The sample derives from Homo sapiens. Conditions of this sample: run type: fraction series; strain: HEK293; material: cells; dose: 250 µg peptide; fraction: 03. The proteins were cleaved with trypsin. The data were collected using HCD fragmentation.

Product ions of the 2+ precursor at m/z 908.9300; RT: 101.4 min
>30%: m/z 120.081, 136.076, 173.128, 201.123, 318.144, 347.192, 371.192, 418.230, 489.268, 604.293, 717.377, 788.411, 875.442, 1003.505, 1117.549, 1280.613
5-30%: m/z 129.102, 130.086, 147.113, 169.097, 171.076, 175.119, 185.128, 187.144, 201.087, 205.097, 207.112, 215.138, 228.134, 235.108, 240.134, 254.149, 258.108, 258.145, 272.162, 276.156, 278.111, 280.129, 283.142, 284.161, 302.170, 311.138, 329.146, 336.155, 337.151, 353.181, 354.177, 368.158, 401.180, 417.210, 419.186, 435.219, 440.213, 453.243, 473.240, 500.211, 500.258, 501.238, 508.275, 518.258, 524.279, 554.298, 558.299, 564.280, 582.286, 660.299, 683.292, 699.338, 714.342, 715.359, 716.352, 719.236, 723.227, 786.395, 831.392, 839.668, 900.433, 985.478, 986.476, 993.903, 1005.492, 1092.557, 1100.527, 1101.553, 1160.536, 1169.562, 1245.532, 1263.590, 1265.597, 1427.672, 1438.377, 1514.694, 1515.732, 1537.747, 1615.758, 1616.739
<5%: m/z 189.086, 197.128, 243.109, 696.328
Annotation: a2 173.128; y11 1117.549; b2 201.123; y12 1280.613; y9 875.442; imm F 120.081; y6 604.293; y5 489.268; internal-TSF-H2O 318.144; y4 418.230; y8 788.411; y10 1003.505; imm Y 136.076; b4-H2O 371.192; y7 717.377; y3 347.192; y1 147.113; y10-NH3 986.476; y13²⁺ 714.342; y1-H2O 129.102; internal-SAI-H2O 254.149; internal-FY-CO 283.142; y2 276.156; b3 302.170; y2-H2O 258.145; y11-NH3 1100.527; b5-H2O 518.258; y1-NH3 130.086; internal-SF-CO 207.112; y13 1427.672; internal-TSF 336.155; internal-TS-H2O 171.076; internal-AI 185.128; internal-SF 235.108; y15 1615.758; b3-H2O 284.161; internal-YN 278.111; internal-AE 201.087; internal-FY 311.138; y12-NH3 1263.590; b6 699.338; internal-DAA 258.108; internal-SAI 272.162; internal-DAAA 329.146; internal-NQSA 401.180; internal-TS 189.086; internal-NQ 243.109
Hits:
* TVTSFYNQSAIDAAAEK picked at isotope +1, probability 0.90
PTMs: none | Elemental formula: C79H122N20O29 | Explained intensity: 71% | Bonds covered: 15 of 16 | Protein: Branched-chain alpha-ketoacid dehydrogenase kinase (BCKDK, O14874) | Position in protein: 49-65 | Taxon: Homo sapiens | Order not fixed by the main ion series: T1-V2